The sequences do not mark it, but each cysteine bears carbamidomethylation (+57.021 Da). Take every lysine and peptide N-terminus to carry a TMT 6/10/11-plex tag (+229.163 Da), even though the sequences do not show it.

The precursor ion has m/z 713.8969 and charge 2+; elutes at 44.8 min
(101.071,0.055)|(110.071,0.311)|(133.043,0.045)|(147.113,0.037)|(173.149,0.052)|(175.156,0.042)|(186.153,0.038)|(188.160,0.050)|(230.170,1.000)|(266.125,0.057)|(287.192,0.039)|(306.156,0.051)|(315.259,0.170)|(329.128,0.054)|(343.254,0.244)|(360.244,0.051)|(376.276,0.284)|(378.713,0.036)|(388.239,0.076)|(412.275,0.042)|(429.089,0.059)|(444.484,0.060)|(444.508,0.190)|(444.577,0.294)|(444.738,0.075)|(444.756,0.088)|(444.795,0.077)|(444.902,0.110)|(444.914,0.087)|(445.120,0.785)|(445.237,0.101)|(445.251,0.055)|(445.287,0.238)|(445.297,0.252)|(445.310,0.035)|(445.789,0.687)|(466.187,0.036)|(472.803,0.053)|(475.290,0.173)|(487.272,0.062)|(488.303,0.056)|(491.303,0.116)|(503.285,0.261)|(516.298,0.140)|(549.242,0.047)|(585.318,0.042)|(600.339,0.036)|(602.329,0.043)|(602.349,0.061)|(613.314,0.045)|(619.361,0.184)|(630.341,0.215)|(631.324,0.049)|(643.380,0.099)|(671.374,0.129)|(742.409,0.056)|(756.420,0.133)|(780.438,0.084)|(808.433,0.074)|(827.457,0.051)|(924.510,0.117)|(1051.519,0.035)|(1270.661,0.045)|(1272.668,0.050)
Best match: LCPAHQDK [0.99]
Modified residues: only the fixed ones
Calculated monoisotopic mass: 1425.7804 Da
Error: -0.8 ppm
Bond coverage: 7 of 7
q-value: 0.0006
Species: Homo sapiens
Peak annotations:
230.17,whole tag
110.07,imm H
376.28,y1
503.29,b2
343.25,b1
619.36,y3
475.29,a2
315.26,a1
756.42,y4
671.37,b4
924.51,y6
491.30,y2
643.38,a4
780.44,a5
808.43,b5
101.07,imm Q
329.13,int CPA
306.16,int PAH
827.46,y5
549.24,int PAHQD
133.04,imm C(cam)
602.33,y3-NH3
378.71,y4²⁺
466.19,int CPAH
600.34,b3
1051.52,b7

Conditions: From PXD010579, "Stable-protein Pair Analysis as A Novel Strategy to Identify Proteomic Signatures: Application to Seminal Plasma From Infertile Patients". Sample from Homo sapiens. Conditions of this sample: material: seminal plasma. Digest: trypsin. Measured on LTQ Orbitrap Velos (HCD).